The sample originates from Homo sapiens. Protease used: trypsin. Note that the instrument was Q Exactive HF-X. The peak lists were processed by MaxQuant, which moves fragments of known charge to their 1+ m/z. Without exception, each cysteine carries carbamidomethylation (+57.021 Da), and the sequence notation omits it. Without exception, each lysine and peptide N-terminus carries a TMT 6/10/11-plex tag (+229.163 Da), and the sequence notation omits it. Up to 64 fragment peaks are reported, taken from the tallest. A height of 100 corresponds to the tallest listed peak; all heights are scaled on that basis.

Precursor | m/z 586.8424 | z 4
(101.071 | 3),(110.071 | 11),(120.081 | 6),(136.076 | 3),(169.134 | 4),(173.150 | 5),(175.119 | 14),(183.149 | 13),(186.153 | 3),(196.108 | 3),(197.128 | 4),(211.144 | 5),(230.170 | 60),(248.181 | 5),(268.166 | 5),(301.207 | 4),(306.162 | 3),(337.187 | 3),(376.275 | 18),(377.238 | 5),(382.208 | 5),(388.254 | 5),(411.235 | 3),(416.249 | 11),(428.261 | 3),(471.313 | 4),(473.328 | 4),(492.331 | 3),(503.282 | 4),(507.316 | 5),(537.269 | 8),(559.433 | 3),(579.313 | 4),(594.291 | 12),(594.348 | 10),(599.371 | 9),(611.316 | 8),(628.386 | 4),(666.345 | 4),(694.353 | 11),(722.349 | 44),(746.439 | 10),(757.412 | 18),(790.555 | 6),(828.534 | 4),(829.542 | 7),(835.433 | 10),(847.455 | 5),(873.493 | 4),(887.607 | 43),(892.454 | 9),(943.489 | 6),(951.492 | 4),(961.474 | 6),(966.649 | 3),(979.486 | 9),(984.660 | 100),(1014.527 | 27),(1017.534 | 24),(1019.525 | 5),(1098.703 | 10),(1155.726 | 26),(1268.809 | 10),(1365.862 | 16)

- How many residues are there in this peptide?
  Residue count: 16.

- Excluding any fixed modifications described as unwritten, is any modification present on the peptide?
  No, none.

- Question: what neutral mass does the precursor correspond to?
  It comes to 2343.340 Da, via (m/z − 1.00728) × 4.

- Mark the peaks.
  y1 376.275, y3 790.555, y4 887.607, y5 984.660, y6 1098.703, y7 1155.726, y8 1268.809, y9 1365.862, b1 377.238, b2 537.269, b3 594.291, b4 722.349, b5 835.433, b6 892.454, b7 979.486, b7-H2O 961.474, a4 694.353, a7 951.492, internal PL-CO 183.149, internal PL 211.144, internal PLG 268.166, internal PLGN 382.208, Imm-Q 101.071, Imm-F 120.081, cleaved tag 230.170

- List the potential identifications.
  * FCGQLGSPLGNPPGKK (near certain, 99%)

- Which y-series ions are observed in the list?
  y1, y3, y4, y5, y6, y7, y8 and y9.

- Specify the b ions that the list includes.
  b1, b2, b3, b4, b5, b6 and b7.